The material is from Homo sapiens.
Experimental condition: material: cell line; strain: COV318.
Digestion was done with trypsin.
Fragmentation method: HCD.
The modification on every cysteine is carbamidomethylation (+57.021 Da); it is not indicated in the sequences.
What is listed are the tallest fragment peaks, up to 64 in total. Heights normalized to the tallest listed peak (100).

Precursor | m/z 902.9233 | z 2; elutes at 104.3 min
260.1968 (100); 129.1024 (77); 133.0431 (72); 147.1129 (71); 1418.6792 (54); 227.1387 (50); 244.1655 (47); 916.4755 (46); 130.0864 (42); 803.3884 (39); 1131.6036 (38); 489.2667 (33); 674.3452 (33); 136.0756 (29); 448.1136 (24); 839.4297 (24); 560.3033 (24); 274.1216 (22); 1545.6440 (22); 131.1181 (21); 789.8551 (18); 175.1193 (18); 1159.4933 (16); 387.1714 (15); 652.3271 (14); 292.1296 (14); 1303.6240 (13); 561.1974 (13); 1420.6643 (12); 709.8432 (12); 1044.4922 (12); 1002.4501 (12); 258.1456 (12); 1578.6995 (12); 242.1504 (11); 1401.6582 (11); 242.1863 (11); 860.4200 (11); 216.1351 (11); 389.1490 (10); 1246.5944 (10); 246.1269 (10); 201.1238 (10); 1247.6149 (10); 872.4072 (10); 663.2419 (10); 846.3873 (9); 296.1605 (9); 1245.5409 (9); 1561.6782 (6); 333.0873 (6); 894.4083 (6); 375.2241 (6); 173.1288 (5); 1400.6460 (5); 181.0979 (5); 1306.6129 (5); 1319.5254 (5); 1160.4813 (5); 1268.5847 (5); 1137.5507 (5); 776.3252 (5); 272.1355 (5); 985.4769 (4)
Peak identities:
129.1024,y1-H2O+
130.0864,y1-NH3+
133.0431,immonium C(cam)
147.1129,y1+
242.1863,y2-H2O+
260.1968,y2+
375.2241,y3+
489.2667,y5+
560.3033,y6+
652.3271,y13++
674.3452,y7+
803.3884,y8+
894.4083,precursor-NH3++
916.4755,y9+
1131.6036,y11+
1245.5409,b11+
1545.6440,b15+
Putative peptide: [Carbamyl]-ALCNGDSKLENAGGDLK
Estimated confidence: strong
Alternative assignments: -
PTMs: carbamylation on the N-terminus; Monoisotopic mass: 1803.8421 Da; Precursor mass error: -5.6 ppm; Explained intensity: 50%; Backbone bonds with an ion: 10 of 16; Protein: GMP synthase [glutamine-hydrolyzing] (GMPS, P49915); Protein's organism: Homo sapiens; Order not shown by the fragments: A1-N4, G5-D6, S7-K8